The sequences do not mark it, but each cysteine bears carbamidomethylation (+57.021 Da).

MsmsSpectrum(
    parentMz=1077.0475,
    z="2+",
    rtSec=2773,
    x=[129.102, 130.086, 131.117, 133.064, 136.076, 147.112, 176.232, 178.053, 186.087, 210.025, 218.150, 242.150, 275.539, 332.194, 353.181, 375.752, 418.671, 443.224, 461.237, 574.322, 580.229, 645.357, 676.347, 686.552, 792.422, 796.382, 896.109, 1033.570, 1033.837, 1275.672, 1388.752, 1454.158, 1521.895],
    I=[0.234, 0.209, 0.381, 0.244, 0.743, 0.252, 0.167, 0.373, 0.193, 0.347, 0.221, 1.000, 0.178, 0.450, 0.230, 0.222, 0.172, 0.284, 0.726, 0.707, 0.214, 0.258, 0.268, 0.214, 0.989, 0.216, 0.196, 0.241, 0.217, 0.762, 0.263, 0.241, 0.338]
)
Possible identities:
1) LQGSYDTLNQQIFALENAK 99%
Mods: none
Molecular formula: C95H149N25O32
Calculated monoisotopic mass: 2152.0800 Da
Error: +0.2 ppm
Bond coverage: 11 of 18
Precursor neutral mass: 2152.080 Da
Residues the ladder does not order: L1-Q2, G3-T7, N9-Q10, Q11-I12
Fragment matches:
m/z 242.150: b2
m/z 792.422: y7
m/z 1275.672: y11
m/z 136.076: imm. Y
m/z 461.237: y4
m/z 574.322: y5
m/z 332.194: y3
m/z 443.224: y4-H2O
m/z 1388.752: y12
m/z 645.357: y6
m/z 147.112: y1
m/z 1033.570: y9
m/z 129.102: y1-H2O
m/z 218.150: y2
m/z 130.086: y1-NH3
m/z 186.087: int QG

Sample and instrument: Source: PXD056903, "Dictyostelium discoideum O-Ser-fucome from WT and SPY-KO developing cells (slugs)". Organism: Dictyostelium discoideum. O-fucosylated proteins of Dictyostelium discoideum slugs were captured by immunoprecipitation with anti-O-Ser-fucose antibodies. Wild-type AX3 was compared with a spy knockout lacking the O-fucosyltransferase, using three biological replicates with three technical replicates each. Sample conditions: strain: AX3; genotype: wild type; treatment: immunoprecipitation with anti-O-Ser-fucose antibody; extract: anti-FOS immunoprecipitate. Cleaved with trypsin. The fragmentation method was HCD, and the measurements were made on Q Exactive Plus.